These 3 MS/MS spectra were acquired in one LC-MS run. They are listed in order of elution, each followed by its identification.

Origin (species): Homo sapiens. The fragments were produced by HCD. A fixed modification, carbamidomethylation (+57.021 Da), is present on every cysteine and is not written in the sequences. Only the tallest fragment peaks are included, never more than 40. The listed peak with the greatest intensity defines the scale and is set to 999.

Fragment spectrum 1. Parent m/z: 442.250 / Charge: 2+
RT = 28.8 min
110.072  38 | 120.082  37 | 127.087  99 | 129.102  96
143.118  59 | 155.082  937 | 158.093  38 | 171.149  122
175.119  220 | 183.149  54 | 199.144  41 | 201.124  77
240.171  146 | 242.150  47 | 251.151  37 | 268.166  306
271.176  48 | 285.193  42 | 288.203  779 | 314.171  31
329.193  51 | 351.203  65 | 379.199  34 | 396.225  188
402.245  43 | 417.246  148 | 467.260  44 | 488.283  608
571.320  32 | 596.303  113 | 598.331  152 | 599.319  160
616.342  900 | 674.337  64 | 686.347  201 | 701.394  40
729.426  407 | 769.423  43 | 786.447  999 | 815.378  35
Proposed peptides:
- PGIQAELR (90%)
Source protein: Nuclear pore membrane glycoprotein 210 (NUP210, Q8TEM1) | Position in protein: 908-915 | Precursor neutral mass: 882.485 Da
Assigned peaks: 786.447 is y7, 155.082 is b2, 616.342 is y5, 288.203 is y2, 488.283 is y4, 729.426 is y6, 268.166 is b3, 175.119 is y1, 396.225 is b4, 599.319 is y5-NH3, 598.331 is y5-H2O, 417.246 is y3, 240.171 is a3, 596.303 is b6, 127.087 is a2, 271.176 is y2-NH3, 242.150 is internal-IQ, 467.260 is b5, 769.423 is y7-NH3, 158.093 is y1-NH3, 379.199 is b4-NH3, 314.171 is internal-AEL

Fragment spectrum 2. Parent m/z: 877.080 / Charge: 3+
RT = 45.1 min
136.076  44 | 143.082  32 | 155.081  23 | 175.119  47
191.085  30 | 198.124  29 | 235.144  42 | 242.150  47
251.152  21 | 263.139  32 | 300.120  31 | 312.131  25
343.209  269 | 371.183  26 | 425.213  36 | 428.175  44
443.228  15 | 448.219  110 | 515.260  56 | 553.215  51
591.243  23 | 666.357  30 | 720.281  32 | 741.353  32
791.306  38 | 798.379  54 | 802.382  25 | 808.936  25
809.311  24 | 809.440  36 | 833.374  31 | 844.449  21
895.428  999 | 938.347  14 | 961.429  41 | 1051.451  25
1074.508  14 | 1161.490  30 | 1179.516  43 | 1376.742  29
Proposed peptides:
- SMPSDQYELQLQNSIPGPEGDPAR (90%)
Source protein: Nuclear pore membrane glycoprotein 210 (NUP210, Q8TEM1) | Position in protein: 275-298 | Precursor neutral mass: 2628.218 Da
Assigned peaks: 895.428 is y9, 343.209 is y3, 448.219 is y9++, 515.260 is y5, 798.379 is y8, 242.150 is internal-LQ, 175.119 is y1, 136.076 is immonium Y, 1179.516 is b10, 791.306 is b7-H2O, 720.281 is internal-PSDQYE, 741.353 is y7, 300.120 is internal-PSD, 1161.490 is b10-H2O, 191.085 is a2, 371.183 is y7++, 1051.451 is b9, 809.311 is b7, 591.243 is internal-PSDQY, 155.081 is internal-PG, 443.228 is internal-LQNS, 938.347 is b8

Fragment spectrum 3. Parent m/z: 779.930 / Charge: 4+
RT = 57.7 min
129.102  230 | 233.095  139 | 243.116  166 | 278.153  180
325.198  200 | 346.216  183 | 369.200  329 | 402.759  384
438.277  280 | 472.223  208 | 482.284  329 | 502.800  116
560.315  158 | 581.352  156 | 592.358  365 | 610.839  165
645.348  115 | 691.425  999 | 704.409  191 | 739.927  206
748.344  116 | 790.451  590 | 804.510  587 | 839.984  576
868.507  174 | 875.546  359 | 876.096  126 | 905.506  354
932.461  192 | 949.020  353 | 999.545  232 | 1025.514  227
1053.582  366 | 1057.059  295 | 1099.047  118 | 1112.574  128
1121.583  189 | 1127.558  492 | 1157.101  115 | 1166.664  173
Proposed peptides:
- PARPVAVLAQ(deam)DTSMVTALQLGQSSLVLGHR (99%)
Source protein: Nuclear pore membrane glycoprotein 210 (NUP210, Q8TEM1) | Position in protein: 296-325 | Precursor neutral mass: 3115.691 Da
Assigned peaks: 691.425 is b7, 790.451 is y15++, 804.510 is b8, 839.984 is y16++, 402.759 is b8++, 1053.582 is y10, 592.358 is b6, 875.546 is b9, 905.506 is y17++, 949.020 is y18++, 482.284 is y4, 369.200 is y3, 1057.059 is y20++, 438.277 is b9++, 999.545 is y19++, 739.927 is y14++, 325.198 is b3, 704.409 is y13++, 1121.583 is y21++, 346.216 is b7++, 868.507 is y8, 1166.664 is y11, 610.839 is b12++, 560.315 is b11++, 581.352 is y5, 1112.574 is y21-H2O++, 502.800 is b10++, 645.348 is b13-H2O++, 1157.101 is y22++